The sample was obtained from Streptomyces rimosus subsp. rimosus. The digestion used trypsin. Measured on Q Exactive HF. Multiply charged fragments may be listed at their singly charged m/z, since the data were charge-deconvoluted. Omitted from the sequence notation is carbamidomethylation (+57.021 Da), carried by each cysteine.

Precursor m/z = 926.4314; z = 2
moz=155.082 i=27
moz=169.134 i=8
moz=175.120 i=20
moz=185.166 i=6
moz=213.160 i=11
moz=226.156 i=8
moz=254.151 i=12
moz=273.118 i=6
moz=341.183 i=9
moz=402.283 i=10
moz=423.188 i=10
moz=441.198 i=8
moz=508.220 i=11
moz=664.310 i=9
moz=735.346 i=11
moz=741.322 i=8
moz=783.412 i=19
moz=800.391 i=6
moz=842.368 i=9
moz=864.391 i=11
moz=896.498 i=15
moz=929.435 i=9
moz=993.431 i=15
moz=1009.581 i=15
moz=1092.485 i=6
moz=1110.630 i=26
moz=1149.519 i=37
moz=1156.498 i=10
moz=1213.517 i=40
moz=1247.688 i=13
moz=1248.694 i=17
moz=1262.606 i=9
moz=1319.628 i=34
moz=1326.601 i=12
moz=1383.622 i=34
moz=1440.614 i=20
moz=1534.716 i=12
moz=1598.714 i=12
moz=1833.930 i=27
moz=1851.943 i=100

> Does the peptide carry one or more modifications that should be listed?
Reportable modification: yes; oxidation on M16.

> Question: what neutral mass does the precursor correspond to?
1850.848 Da; that is (m/z − 1.00728) times 2.

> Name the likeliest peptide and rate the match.
GPVSQGLGYEEAGVAM(+15.99)DR [very strong]

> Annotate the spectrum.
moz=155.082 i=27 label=b2
moz=169.134 i=8 label=none
moz=175.120 i=20 label=y1
moz=185.166 i=6 label=none
moz=213.160 i=11 label=none
moz=226.156 i=8 label=a3
moz=254.151 i=12 label=b3
moz=273.118 i=6 label=y2-NH3
moz=341.183 i=9 label=b4
moz=402.283 i=10 label=none
moz=423.188 i=10 label=none
moz=441.198 i=8 label=none
moz=508.220 i=11 label=y4
moz=664.310 i=9 label=y6
moz=735.346 i=11 label=y7
moz=741.322 i=8 label=none
moz=783.412 i=19 label=none
moz=800.391 i=6 label=y8-CH4SO
moz=842.368 i=9 label=none
moz=864.391 i=11 label=y8
moz=896.498 i=15 label=none
moz=929.435 i=9 label=y9-CH4SO
moz=993.431 i=15 label=y9
moz=1009.581 i=15 label=none
moz=1092.485 i=6 label=none
moz=1110.630 i=26 label=none
moz=1149.519 i=37 label=y11-CH4SO
moz=1156.498 i=10 label=y10
moz=1213.517 i=40 label=y11
moz=1247.688 i=13 label=none
moz=1248.694 i=17 label=none
moz=1262.606 i=9 label=y12-CH4SO
moz=1319.628 i=34 label=y13-CH4SO
moz=1326.601 i=12 label=y12
moz=1383.622 i=34 label=y13
moz=1440.614 i=20 label=none
moz=1534.716 i=12 label=y15-CH4SO
moz=1598.714 i=12 label=y15
moz=1833.930 i=27 label=none
moz=1851.943 i=100 label=none

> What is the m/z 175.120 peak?
The annotation at m/z 175.120 is y1, which stands for the last residue (R), charge 1+.

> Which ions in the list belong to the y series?
y1, y4, y6, y7, y8, y9, y10, y11, y12, y13 and y15.